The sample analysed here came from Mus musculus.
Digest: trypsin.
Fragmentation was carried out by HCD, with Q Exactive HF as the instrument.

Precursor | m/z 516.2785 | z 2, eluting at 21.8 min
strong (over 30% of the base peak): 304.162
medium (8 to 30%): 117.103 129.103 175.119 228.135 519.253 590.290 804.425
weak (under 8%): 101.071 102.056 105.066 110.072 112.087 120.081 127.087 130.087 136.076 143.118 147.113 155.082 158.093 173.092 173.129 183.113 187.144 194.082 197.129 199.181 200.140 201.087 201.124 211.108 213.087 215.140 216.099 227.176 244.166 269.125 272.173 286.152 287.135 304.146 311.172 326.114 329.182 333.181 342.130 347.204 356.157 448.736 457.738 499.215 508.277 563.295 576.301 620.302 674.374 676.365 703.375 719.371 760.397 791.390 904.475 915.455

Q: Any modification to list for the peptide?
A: No, there is none to report.

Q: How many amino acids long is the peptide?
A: Number of residues: 10.

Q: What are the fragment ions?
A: [(175.119, "y1"), (347.204, "y3"), (519.253, "y5"), (590.290, "y6"), (703.375, "y7"), (804.425, "y8"), (228.135, "b2"), (329.182, "b3"), (158.093, "y1-NH3"), (287.135, "y6-NH3^2"), (915.455, "y9-NH3"), (457.738, "y9-H2O^2"), (211.108, "b2-NH3"), (311.172, "b3-H2O"), (200.140, "a2"), (101.071, "Q immonium"), (112.087, "R-NH3 immonium")]

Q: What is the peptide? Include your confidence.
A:
- VQTLAGDTAR | very strong

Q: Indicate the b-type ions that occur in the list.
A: b2 and b3.

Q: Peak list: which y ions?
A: y1, y3, y5, y6, y7 and y8.